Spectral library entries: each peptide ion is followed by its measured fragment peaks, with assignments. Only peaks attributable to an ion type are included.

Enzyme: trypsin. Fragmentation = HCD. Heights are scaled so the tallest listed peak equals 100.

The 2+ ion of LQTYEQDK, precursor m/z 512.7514
783.349   100 y6
86.096   55 imm. L/I
242.150   39 b2
682.304   28 y5
894.381   28 y7-NH3
447.204   27 y7-H2O^2+
147.113   23 y1
129.102   22 y1-H2O
519.242   20 y4
225.123   19 b2-NH3
501.229   15 y4-H2O
136.075   15 imm. Y
503.741   12 prec-H2O^2+
373.173   11 y3-NH3
262.140   10 y2
390.199   9 y3
84.081   8 imm. K-NH3
130.086   8 y1-NH3
Estimated probability: 0.99

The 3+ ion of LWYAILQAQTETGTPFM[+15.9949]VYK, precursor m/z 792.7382
300.171   100 b2
800.399   85 y6
272.175   54 a2
534.275   49 b4
958.473   48 y8
463.237   41 b3
1059.505   40 y9
647.353   37 b5
136.074   35 imm. Y
348.190   33 YAI internal
159.090   32 imm. W
760.445   30 b6
995.519   30 y9-CH4SO
400.705   27 y6^2+
421.186   26 WYA internal
392.161   24 PFM[+15.9949] internal
310.174   24 y2
1188.553   23 y10
901.440   21 y7
129.101   19 y1-H2O
Estimated probability: 0.99

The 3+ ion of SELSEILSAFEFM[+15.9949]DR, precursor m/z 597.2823
713.292   100 y5
120.080   82 imm. F
584.250   75 y4
860.360   65 y6
217.081   64 b2
330.166   55 b3
189.086   51 a2
796.361   49 y6-CH4SO
1018.427   47 y8
954.425   45 y8-CH4SO
520.253   41 y4-CH4SO
546.242   32 b5
649.296   31 y5-CH4SO
659.328   29 b6
931.399   28 y7
175.119   26 y1
528.228   23 b5-H2O
430.684   22 y6^2+
867.395   20 y7-CH4SO
443.249   19 LSEI internal
312.156   17 b3-H2O
201.122   15 LS internal
Estimated probability: 0.99